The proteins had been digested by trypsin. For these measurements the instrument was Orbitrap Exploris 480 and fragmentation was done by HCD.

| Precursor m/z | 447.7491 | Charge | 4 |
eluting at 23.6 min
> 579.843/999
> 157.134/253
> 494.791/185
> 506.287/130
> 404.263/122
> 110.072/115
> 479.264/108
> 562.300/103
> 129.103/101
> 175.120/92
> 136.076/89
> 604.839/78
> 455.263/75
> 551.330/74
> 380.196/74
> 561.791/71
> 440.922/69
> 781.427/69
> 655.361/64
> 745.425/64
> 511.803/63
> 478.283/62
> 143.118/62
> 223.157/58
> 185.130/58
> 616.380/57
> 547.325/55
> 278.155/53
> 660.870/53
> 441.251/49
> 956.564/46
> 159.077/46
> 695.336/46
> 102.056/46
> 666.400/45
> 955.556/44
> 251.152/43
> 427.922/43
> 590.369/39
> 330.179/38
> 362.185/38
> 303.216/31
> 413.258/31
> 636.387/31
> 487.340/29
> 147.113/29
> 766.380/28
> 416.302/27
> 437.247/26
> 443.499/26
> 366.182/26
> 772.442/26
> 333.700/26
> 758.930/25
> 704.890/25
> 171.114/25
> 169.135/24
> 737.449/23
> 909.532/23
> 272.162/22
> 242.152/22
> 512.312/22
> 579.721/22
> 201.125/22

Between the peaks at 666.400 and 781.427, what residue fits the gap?
Here the gap is 115.027, a match for aspartate (D) with its residue mass of 115.027.

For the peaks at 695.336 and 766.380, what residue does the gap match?
Observed difference: 71.044. Matching residue: alanine (A). Residue mass: 71.037.

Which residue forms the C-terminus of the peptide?
Arginine (R).

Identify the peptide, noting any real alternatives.
HIEVTDALKDYVTKR, probability 99%

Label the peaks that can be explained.
175.120 y1
303.216 y2
404.263 y3
666.400 y5
333.700 y5^2+
781.427 y6
909.532 y7
455.263 y7^2+
511.803 y8^2+
547.325 y9^2+
604.839 y10^2+
655.361 y11^2+
437.247 y11^3+
704.890 y12^2+
251.152 b2
380.196 b3
479.264 b4
695.336 b6
766.380 b7
561.791 b10^2+
362.185 b3-18
562.300 b5-18
223.157 a2
443.499 prec-17^4+
102.056 imm(E)
110.072 imm(H)
136.076 imm(Y)
Probable co-eluting peptide: TGIPVHEVPLEEALKR, charge 4, m/z 447.76; its peaks: b2 159.077, b3 272.162, y3 416.302, y4 487.340, y5 616.380, y6 745.425, y8 955.556